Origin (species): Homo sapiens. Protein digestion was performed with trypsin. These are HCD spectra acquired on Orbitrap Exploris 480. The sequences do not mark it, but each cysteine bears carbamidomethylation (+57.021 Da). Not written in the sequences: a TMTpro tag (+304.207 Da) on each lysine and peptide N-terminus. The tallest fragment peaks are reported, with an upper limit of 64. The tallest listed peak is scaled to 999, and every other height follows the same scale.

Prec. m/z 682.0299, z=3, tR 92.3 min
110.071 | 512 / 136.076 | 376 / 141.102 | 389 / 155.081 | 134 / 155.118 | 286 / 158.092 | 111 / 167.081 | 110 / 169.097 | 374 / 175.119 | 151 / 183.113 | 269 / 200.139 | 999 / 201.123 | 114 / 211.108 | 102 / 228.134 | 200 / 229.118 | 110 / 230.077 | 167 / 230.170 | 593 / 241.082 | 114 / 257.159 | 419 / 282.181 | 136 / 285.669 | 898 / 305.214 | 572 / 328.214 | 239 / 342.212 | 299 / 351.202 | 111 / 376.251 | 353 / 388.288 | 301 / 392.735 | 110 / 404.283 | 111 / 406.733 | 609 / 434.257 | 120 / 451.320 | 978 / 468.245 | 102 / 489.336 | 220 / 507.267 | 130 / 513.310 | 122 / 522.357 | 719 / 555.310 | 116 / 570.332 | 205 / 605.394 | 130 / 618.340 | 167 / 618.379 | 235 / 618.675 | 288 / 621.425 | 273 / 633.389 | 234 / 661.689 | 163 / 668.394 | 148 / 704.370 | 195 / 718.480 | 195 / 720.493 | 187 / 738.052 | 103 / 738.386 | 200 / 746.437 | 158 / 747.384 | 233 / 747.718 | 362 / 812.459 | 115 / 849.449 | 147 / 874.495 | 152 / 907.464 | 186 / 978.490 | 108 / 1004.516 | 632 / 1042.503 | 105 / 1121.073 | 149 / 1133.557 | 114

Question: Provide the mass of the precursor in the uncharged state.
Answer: The m/z less the proton mass (1.00728), all multiplied by 3, is 2043.068 Da.

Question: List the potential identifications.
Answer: AHGLEVEPSALEQGFR (prob. 99%)

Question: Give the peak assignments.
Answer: 110.071 = immonium H, 158.092 = y1-NH3, 175.119 = y1, 257.159 = b2(2+), 285.669 = b3(2+), 305.214 = intact tag, 342.212 = b4(2+), 376.251 = b1, 406.733 = b5(2+), 507.267 = y4, 513.310 = b2, 570.332 = b3, 812.459 = b5, 907.464 = y8, 1004.516 = y9, 1133.557 = y10

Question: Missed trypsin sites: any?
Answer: None.